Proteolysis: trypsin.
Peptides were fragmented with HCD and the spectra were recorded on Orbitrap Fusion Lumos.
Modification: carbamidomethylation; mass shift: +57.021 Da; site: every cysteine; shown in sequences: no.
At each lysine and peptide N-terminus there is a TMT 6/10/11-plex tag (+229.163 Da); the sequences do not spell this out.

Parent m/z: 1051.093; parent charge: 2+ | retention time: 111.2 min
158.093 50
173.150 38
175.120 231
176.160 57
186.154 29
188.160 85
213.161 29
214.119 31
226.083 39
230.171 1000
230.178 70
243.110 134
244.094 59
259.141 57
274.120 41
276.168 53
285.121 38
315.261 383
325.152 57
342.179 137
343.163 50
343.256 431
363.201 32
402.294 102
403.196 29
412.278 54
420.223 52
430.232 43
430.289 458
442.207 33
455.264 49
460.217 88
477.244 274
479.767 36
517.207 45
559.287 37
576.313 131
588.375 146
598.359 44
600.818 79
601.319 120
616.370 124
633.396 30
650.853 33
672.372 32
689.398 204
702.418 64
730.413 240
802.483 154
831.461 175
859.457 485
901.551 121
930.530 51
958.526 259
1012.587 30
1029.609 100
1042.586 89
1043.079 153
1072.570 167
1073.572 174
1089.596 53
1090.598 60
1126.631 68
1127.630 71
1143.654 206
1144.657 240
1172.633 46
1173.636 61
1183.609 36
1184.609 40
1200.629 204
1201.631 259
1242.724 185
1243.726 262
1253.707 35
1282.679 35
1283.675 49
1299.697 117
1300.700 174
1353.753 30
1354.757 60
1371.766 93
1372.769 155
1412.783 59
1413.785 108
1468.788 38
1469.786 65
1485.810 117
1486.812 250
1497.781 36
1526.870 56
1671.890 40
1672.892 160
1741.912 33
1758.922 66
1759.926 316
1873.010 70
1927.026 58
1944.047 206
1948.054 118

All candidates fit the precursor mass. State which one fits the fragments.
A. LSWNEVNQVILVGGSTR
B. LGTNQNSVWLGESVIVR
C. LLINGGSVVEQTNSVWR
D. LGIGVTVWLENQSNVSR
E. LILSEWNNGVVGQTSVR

LSWNEVNQVILVGGSTR, labeled A. Matched b and y ions per candidate: 26 for A, 6 for B, 4 for C, 4 for D and 4 for E.

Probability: 99%
Annotation: 230.171 tag ion; 859.457 b_5; 430.289 b_2; 343.256 b_1; 315.261 a_1; 477.244 y_5; 1243.726 y_12 13C; 958.526 b_6; 1201.631 b_8 13C; 1144.657 y_11 13C; 730.413 b_4; 175.120 y_1; 1143.654 y_11; 689.398 y_7; 1200.629 b_8; 1242.724 y_12; 831.461 a_5; 1073.572 b_7 13C; 1300.700 b_9 13C; 1072.570 b_7; 1372.769 y_13 13C; 802.483 y_8; 1043.079 prec-NH3²⁺ 13C; 588.375 a_3; 342.179 int(VNQ); 243.110 int(NQ); 576.313 y_6; 616.370 b_3; 901.551 y_9; 1485.810 y_14; 1299.697 b_9; 402.294 a_2; 1029.609 y_10; 1371.766 y_13; 1042.586 prec-NH3²⁺; 460.217 y_5-NH3; 1127.630 y_11-NH3 13C; 1126.631 y_11-NH3; 1758.922 y_16; 1469.786 y_14-NH3 13C; 702.418 a_4; 1173.636 a_8 13C; 244.094 int(NE); 1412.783 b_10; 325.152 int(NEV-H2O); 259.141 y_2-NH3; 412.278 b_2-H2O; 276.168 y_2; 420.223 y_4; 930.530 a_6; 158.093 y_1-NH3; 343.163 int(NEV); 1283.675 b_9-NH3 13C; 455.264 int(NQVI); 1172.633 a_8; 517.207 int(SWNE); 598.359 b_3-H2O; 274.120 int(SW); 1184.609 b_8-NH3 13C; 1671.890 y_15; 226.083 int(NE-H2O); 1468.788 y_14-NH3; 559.287 y_6-NH3; 1183.609 b_8-NH3; 1282.679 b_9-NH3; 1741.912 y_16-NH3; 672.372 y_7-NH3; 363.201 y_3; 214.119 int(VN); 1353.753 y_13-H2O; 1012.587 y_10-NH3; 213.161 int(VI); 403.196 y_4-NH3